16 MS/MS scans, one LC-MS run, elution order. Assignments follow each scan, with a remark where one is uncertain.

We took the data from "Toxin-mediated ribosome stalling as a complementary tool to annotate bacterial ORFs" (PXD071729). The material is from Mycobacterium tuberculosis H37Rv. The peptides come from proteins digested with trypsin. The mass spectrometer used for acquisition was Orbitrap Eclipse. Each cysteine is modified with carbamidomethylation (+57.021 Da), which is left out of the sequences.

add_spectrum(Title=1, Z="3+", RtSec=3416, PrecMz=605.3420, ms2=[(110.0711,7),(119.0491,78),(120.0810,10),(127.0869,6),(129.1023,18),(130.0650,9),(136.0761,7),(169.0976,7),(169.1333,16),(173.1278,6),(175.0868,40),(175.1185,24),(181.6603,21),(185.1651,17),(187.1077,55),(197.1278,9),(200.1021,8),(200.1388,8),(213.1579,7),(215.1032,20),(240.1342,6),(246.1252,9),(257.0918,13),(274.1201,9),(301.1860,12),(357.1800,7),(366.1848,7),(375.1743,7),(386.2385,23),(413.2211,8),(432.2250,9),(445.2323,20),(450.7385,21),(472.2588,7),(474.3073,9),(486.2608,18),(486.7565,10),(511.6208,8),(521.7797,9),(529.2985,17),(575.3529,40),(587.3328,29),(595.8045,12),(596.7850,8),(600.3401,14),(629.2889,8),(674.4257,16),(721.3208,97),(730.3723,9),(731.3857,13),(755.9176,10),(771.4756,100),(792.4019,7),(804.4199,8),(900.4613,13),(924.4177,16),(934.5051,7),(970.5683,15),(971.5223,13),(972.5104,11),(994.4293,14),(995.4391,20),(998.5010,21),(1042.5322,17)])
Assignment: VAHHPTSLGAAPVTTVVR picked at isotope +1 (confidence 99%)
Labelled peaks: 771.4756 (y7), 575.3529 (y5), 175.1185 (y1), 386.2385 (y7++), 450.7385 (b9++), 445.2323 (b4), 486.2608 (b10++), 1042.5322 (b11), 674.4257 (y6), 970.5683 (y10), 900.4613 (b9), 971.5223 (b10), 521.7797 (b11++), 474.3073 (y4), 730.3723 (b7), 200.1021 (internal-GAA), 413.2211 (b8-H2O++), 110.0711 (immonium H), 240.1342 (internal-AAP)

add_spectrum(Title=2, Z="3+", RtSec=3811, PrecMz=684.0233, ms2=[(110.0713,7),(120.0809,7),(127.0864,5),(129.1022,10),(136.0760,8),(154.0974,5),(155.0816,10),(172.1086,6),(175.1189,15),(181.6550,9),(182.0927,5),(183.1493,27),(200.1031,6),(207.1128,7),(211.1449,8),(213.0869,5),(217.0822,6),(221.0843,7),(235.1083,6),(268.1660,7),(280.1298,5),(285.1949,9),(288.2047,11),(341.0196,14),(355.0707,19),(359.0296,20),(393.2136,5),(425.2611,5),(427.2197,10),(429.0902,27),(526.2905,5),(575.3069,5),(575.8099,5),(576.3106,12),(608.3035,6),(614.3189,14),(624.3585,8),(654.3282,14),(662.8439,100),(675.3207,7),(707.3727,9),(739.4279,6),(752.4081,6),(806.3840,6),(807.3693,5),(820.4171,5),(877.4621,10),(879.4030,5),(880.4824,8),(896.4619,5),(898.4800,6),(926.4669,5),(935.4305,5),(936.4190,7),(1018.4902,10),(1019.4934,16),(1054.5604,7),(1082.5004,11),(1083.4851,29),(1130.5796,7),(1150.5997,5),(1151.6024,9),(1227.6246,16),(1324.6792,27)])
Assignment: QAPISEVPPSYQQAQHLR picked at isotope +1 (confidence 99%)
Labelled peaks: 662.8439 (y11++), 183.1493 (internal-PI-CO), 1324.6792 (y11), 1227.6246 (y10), 175.1189 (y1), 654.3282 (y11-NH3++), 614.3189 (y10++), 288.2047 (y2), 427.2197 (internal-PISE), 707.3727 (b7-H2O), 136.0760 (immonium Y), 880.4824 (y7), 624.3585 (y5), 211.1449 (internal-PI), 1130.5796 (y9), 110.0713 (immonium H), 217.0822 (internal-SE), 172.1086 (a2), 608.3035 (b6-H2O), 752.4081 (y6), 200.1031 (b2), 820.4171 (y14++), 425.2611 (y3), 182.0927 (b2-H2O), 526.2905 (internal-PISEV), 280.1298 (b3-NH3), 393.2136 (b4-NH3)

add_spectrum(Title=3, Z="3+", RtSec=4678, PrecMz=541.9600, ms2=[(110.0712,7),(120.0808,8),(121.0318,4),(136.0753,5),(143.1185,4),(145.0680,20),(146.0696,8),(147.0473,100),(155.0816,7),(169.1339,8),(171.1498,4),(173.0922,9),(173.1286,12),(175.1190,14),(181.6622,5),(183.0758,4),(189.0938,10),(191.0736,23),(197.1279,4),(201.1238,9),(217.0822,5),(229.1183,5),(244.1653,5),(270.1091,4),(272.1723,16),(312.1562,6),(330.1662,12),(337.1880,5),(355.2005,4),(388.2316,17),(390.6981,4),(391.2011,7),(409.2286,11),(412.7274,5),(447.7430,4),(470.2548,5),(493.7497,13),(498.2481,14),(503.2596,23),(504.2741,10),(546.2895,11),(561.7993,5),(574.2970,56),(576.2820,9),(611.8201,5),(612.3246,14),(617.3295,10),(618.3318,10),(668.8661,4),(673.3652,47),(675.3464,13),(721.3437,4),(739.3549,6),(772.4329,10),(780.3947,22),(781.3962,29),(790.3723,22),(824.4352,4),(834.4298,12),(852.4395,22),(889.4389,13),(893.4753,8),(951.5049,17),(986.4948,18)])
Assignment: GW[Trp->Kynurenin]LHPGSIVVADNVR (confidence 85%) or anything else (confidence 15%)
Labelled peaks: 574.2970 (y5), 673.3652 (y6), 503.2596 (y4), 852.4395 (b8), 951.5049 (b9), 388.2316 (y3), 175.1190 (y1), 498.2481 (b4), 834.4298 (b8-H2O), 772.4329 (y7), 110.0712 (immonium H), 739.3549 (b7), 337.1880 (y6++), 470.2548 (a4), 355.2005 (internal-PGSI), 721.3437 (b7-H2O)

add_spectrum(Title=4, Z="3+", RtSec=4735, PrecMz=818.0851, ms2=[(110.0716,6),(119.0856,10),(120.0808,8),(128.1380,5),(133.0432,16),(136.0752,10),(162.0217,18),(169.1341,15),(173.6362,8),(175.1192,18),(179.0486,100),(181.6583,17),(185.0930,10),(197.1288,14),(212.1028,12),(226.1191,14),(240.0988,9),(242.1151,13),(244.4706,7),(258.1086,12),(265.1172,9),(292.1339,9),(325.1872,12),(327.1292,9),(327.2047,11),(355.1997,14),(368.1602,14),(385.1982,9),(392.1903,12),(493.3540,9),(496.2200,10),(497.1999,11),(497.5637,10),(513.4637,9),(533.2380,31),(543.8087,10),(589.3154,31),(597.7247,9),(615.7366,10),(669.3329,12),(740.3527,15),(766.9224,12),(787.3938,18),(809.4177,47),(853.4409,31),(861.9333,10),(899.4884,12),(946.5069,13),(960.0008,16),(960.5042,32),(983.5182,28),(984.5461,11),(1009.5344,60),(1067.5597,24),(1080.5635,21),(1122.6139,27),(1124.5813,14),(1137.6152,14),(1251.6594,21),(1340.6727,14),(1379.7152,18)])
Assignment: VPYPQTTPVQESGPARPIPSGIC picked at isotope +1 (confidence 90%)
Labelled peaks: 179.0486 (y1), 960.5042 (b18++ 13C), 533.2380 (y5), 983.5182 (b9), 1067.5597 (y10), 1080.5635 (b21++), 787.3938 (b7), 133.0432 (immonium C(cam)), 960.0008 (b18++), 169.1341 (a2), 226.1191 (internal-GPA), 355.1997 (internal-IPSG), 1340.6727 (y13), 197.1288 (b2), 1124.5813 (y11), 242.1151 (internal-SGP), 899.4884 (y8), 669.3329 (b6-NH3), 325.1872 (internal-PVQ), 136.0752 (immonium Y), 292.1339 (y2)

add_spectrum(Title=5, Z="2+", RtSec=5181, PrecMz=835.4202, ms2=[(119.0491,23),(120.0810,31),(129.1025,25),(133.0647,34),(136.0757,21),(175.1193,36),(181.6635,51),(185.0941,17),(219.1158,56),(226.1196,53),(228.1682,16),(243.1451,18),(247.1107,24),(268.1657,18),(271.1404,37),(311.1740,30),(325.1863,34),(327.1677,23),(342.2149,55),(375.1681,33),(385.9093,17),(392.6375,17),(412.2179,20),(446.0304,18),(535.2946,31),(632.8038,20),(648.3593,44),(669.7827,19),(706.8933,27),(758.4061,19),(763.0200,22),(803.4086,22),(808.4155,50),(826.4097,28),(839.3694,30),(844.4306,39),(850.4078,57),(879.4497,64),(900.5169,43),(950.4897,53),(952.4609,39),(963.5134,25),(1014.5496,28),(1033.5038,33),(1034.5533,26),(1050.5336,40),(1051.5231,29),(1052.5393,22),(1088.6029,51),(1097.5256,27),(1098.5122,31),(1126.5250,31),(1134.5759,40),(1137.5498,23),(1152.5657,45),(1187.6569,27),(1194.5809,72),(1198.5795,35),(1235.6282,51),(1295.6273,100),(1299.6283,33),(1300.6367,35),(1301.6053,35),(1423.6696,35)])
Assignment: GGVGVTTM[Oxidation]AACIGGVFR picked at isotope +1 (confidence 90%)
Labelled peaks: 879.4497 (y8), 950.4897 (y9), 1235.6282 (y12-CH4SO), 808.4155 (y7), 1134.5759 (y11-CH4SO), 271.1404 (b4), 175.1193 (y1), 1198.5795 (y11), 1300.6367 (y12 13C), 1299.6283 (y12), 535.2946 (y5), 120.0810 (immonium F), 826.4097 (precursor-NH3++), 1097.5256 (y10), 243.1451 (a4)

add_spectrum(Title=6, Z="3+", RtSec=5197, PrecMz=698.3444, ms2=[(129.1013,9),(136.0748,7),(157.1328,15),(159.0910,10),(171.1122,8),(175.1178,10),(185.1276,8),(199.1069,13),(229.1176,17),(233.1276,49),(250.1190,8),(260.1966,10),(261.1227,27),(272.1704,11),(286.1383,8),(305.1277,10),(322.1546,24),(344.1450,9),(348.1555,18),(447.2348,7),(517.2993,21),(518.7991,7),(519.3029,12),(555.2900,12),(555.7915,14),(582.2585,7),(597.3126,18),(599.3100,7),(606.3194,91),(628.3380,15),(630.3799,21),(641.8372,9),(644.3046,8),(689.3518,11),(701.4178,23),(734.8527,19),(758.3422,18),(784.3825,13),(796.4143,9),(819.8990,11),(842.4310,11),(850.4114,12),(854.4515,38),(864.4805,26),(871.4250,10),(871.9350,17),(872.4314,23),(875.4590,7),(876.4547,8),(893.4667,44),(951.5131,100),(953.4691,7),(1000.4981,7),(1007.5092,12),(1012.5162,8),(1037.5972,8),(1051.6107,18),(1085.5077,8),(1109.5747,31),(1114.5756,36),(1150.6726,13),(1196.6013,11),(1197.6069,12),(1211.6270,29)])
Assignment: WYAGEIDLHNPPAPMAPGR picked at isotope +1 (confidence 80%) or anything else (confidence 20%)
Labelled peaks: 893.4667 (y9), 322.1546 (a2), 872.4314 (y17++ 13C), 871.9350 (y17++), 1007.5092 (y10), 159.0910 (immonium W), 175.1178 (y1), 796.4143 (y8), 1085.5077 (b9), 136.0748 (immonium Y), 447.2348 (y9++), 953.4691 (y18++)

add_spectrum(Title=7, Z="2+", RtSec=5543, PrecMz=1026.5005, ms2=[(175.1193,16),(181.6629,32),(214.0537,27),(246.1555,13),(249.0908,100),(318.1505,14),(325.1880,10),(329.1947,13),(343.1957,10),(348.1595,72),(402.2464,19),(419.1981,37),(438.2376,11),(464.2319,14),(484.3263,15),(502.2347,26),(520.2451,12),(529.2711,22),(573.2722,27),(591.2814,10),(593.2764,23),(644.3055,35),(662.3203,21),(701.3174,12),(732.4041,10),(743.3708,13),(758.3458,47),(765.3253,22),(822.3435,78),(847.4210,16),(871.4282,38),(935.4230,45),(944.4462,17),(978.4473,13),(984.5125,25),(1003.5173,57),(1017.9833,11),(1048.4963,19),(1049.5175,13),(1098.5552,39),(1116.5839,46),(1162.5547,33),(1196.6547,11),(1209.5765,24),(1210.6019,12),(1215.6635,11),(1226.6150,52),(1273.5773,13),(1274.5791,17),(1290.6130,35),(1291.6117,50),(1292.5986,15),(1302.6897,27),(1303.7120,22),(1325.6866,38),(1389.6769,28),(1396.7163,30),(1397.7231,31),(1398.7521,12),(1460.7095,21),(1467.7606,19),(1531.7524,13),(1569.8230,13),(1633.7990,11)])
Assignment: GMADTCLSVIGVDSTAAAVGR picked at isotope +1 (confidence 90%)
Labelled peaks: 1003.5173 (y11), 1116.5839 (y12), 1302.6897 (y14), 402.2464 (y4), 1048.4963 (b10), 175.1193 (y1), 847.4210 (y9), 1398.7521 (y15-NH3), 1215.6635 (y13), 732.4041 (y8)

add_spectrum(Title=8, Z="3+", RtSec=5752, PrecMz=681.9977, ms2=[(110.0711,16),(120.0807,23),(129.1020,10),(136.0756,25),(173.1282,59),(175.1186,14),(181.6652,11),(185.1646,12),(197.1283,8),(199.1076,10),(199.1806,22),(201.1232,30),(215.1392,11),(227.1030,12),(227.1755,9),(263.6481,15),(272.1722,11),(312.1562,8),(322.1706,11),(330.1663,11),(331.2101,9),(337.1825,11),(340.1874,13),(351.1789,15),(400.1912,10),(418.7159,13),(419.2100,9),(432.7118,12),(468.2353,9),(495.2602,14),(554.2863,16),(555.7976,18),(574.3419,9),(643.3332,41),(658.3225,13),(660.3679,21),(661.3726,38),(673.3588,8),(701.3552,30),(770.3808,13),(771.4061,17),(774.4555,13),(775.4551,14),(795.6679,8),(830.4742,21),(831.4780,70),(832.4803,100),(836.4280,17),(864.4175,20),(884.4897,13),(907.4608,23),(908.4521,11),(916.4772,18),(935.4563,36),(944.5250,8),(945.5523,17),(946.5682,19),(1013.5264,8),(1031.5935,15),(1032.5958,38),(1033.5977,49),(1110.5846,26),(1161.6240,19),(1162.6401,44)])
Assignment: unidentified

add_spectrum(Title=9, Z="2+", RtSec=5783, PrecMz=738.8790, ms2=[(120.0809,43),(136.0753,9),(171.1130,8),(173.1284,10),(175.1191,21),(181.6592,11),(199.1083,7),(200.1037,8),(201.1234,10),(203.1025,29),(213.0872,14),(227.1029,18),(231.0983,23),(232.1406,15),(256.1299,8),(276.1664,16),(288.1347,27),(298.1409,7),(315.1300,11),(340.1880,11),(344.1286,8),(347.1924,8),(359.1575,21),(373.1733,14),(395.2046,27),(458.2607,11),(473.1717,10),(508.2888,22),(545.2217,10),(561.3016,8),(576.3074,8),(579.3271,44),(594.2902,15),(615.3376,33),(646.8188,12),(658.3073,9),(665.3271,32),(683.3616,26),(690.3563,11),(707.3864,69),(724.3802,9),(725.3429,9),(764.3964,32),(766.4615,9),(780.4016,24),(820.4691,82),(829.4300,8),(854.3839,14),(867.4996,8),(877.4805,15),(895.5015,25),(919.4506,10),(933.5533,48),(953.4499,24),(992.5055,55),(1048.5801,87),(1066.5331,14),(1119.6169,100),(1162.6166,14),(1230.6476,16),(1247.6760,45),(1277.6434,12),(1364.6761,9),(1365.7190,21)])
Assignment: IAPEIVEFW[Dioxidation]QGR (confidence 40%) or anything else (confidence 60%)
Labelled peaks: 120.0809 (immonium F), 953.4499 (y7), 175.1191 (y1), 232.1406 (y2), 854.3839 (y6), 1066.5331 (y8), 646.8188 (y10++), 725.3429 (y5)

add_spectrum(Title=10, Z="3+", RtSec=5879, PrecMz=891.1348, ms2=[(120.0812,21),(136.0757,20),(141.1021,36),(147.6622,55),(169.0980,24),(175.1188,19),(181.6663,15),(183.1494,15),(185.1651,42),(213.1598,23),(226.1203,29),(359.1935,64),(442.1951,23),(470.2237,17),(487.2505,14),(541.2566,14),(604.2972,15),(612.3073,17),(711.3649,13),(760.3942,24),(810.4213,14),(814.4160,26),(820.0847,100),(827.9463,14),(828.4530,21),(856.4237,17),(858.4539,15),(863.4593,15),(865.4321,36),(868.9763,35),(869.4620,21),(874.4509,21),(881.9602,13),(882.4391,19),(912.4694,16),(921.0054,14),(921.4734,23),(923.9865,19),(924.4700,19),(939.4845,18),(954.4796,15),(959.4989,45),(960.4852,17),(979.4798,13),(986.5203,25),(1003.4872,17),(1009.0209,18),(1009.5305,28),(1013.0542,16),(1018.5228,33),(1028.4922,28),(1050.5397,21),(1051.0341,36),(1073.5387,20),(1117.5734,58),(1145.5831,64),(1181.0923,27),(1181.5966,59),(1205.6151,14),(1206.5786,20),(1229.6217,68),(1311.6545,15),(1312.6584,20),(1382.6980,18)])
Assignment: VLPAGSEVAVVEHAGHFLQLEQPDK picked at isotope +1 (confidence 99%)
Labelled peaks: 820.0847 (y23+++), 1229.6217 (y23++), 359.1935 (y3), 1145.5831 (y21++), 1181.5966 (y22++ 13C), 1117.5734 (y9), 959.4989 (y17++), 185.1651 (a2), 865.4321 (y15-H2O++), 226.1203 (internal-PAG), 1009.5305 (y18++ 13C), 1181.0923 (y22++), 760.3942 (y13++), 213.1598 (b2), 442.1951 (internal-PAGSE), 120.0812 (immonium F), 874.4509 (y15++), 1312.6584 (y11 13C), 1073.5387 (y19++), 923.9865 (y16++), 1382.6980 (y12), 1009.0209 (y18++), 470.2237 (y4-NH3), 1311.6545 (y11), 487.2505 (y4), 711.3649 (y6-H2O)

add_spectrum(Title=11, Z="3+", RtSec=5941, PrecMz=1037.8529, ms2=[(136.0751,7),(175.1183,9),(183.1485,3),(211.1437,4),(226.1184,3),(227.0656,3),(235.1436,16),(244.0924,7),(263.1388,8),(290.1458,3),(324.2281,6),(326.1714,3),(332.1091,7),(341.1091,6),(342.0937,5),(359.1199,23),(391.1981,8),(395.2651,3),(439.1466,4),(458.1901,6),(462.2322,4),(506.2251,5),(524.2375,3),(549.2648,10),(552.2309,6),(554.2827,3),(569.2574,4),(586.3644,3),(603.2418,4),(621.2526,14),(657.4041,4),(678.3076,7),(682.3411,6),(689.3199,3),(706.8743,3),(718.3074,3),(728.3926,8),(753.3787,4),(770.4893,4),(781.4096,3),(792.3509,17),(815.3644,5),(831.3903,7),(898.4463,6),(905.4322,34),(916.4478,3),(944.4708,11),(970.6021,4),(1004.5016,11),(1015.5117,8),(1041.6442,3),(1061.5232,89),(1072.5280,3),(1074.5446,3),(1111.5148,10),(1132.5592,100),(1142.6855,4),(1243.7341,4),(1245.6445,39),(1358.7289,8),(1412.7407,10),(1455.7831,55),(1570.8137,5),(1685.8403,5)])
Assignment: RDPNSSASPAQPFTEIPQLSDEEGLVVAR picked at isotope +1 (confidence 70%) or anything else (confidence 30%)
Labelled peaks: 1111.5148 (b11), 1412.7407 (y13), 175.1183 (y1), 815.3644 (b8), 706.8743 (y13++), 1074.5446 (y10)

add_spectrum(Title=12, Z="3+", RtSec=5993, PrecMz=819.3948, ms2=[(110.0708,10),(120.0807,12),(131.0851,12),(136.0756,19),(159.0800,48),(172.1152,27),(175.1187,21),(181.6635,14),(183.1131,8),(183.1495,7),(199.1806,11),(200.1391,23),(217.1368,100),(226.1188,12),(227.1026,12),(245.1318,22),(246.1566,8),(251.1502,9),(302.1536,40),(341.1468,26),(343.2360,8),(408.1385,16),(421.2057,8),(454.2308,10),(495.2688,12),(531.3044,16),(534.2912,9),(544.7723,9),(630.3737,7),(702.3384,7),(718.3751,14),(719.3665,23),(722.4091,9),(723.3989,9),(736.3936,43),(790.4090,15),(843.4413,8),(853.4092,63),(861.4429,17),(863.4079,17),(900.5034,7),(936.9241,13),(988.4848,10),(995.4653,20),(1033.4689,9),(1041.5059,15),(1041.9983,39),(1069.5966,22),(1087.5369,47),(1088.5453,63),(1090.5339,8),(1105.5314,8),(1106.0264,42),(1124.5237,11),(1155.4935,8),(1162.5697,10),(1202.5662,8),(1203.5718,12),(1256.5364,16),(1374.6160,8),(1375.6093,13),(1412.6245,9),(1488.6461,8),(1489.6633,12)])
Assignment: MIGAPIFHVN[Deamidated]GDDPEACVWVAR picked at isotope +1 (confidence 90%)
Labelled peaks: 217.1368 (a2), 1088.5453 (y9 13C), 1087.5369 (y9), 1106.0264 (y20++), 302.1536 (b3), 1041.9983 (y18++), 245.1318 (b2), 175.1187 (y1), 861.4429 (y7), 531.3044 (y4), 790.4090 (y6), 1375.6093 (y12 13C), 936.9241 (y16++), 120.0807 (immonium F), 1203.5718 (y10 13C), 1489.6633 (y13), 226.1188 (internal-GAP), 110.0708 (immonium H), 1162.5697 (y21++), 1033.4689 (y18-NH3++), 1202.5662 (y10), 246.1566 (y2), 1374.6160 (y12), 630.3737 (y5)

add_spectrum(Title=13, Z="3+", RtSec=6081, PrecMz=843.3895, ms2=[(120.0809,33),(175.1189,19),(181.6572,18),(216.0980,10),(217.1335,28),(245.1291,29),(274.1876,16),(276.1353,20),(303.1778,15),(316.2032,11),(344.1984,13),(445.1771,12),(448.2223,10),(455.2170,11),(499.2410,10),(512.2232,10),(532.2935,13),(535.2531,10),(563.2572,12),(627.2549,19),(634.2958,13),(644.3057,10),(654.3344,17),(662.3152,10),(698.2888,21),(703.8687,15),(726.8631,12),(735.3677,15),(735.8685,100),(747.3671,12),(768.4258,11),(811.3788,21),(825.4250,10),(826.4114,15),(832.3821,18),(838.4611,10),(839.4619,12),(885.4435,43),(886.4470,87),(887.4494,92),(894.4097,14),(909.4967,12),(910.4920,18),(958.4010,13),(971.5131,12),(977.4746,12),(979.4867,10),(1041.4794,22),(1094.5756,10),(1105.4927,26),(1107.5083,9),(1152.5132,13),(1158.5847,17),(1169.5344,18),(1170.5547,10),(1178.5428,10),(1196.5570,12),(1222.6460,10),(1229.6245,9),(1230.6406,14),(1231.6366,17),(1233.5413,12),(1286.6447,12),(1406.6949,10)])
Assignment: QFGESISTFQAVQFM[Oxidation]LADMAM[Dioxidation]K (confidence 20%) or QFGESISTFQAVQFM[Oxidation]LADM[Dioxidation]AMK (confidence 20%) or anything else (confidence 60%)
Labelled peaks, taking the likeliest candidate: 120.0809 (immonium F), 1105.4927 (y9), 1041.4794 (y9-CH4SO), 698.2888 (y6), 811.3788 (y7), 276.1353 (b2), 627.2549 (y5), 1169.5344 (y10-CH4SO), 832.3821 (b8-H2O), 894.4097 (y8-CH4SO), 958.4010 (y8), 1196.5570 (b11), 1233.5413 (y10), 445.1771 (b4-NH3), 448.2223 (internal-TFQA), 662.3152 (b6), 644.3057 (b6-H2O), 1178.5428 (b11-H2O), 512.2232 (y4), 1107.5083 (b10-H2O)

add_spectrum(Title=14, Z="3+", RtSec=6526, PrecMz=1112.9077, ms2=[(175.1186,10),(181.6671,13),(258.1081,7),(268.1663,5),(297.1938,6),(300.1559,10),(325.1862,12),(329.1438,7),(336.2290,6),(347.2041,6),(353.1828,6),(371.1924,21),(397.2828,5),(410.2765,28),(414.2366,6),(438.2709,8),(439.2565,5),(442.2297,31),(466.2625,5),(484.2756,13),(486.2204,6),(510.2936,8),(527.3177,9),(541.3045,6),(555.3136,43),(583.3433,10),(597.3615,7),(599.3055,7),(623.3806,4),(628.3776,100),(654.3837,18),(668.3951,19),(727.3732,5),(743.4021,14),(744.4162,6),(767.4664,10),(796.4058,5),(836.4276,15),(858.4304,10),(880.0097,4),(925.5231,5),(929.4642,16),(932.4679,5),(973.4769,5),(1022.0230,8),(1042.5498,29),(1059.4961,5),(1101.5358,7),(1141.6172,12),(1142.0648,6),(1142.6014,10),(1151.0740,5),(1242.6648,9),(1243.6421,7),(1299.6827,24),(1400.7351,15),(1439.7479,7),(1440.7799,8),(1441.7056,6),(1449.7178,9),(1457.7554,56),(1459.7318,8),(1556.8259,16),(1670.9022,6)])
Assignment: GPLGLPTSAEIQEPLQITQNFQHGTLNFER picked at isotope +1 (confidence 90%)
Labelled peaks: 410.2765 (a5), 836.4276 (y7), 325.1862 (b4), 175.1186 (y1), 1449.7178 (y25++), 1022.0230 (y17++), 438.2709 (b5), 1101.5358 (y9), 297.1938 (a4), 1142.0648 (y19-NH3++), 973.4769 (y8), 268.1663 (b3)

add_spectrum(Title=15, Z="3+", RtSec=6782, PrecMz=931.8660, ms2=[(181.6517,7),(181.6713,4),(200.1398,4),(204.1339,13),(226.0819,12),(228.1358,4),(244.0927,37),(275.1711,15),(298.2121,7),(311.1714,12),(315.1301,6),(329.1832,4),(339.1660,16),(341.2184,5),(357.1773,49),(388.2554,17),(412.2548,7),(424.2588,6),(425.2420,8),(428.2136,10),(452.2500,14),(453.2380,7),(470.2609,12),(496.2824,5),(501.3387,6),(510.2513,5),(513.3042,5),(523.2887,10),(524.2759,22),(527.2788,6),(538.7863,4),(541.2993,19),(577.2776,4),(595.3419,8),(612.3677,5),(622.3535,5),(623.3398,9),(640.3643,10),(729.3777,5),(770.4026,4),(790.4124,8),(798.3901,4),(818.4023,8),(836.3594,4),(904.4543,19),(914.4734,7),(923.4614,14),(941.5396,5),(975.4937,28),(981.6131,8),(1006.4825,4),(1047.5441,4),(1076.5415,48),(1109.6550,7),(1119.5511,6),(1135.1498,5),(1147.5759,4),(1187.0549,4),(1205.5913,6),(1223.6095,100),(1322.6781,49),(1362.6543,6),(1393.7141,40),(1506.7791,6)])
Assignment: IPVMSARFTGFPLLPVALRHGITSGR (confidence 20%) or IGPAGGAPAAGSTAHVAALLGAPVILVVDAR picked at isotope +1 (confidence 5%) or anything else (confidence 75%)
Labelled peaks, taking the likeliest candidate: none made

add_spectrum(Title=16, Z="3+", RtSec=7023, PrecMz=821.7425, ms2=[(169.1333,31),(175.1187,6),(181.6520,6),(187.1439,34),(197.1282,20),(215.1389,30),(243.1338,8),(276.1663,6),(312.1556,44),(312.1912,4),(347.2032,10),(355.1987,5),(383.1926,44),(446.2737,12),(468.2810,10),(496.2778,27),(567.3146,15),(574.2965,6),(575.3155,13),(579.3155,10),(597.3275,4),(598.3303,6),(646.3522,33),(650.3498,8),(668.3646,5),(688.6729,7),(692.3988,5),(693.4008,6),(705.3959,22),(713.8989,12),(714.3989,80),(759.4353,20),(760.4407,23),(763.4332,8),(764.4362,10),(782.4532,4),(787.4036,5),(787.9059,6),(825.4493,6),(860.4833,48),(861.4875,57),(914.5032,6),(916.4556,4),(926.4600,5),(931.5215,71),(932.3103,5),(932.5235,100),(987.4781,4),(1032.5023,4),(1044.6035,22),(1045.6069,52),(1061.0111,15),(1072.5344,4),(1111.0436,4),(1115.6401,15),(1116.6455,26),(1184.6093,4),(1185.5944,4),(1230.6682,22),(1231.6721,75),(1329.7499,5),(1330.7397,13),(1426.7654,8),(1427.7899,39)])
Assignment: no reliable match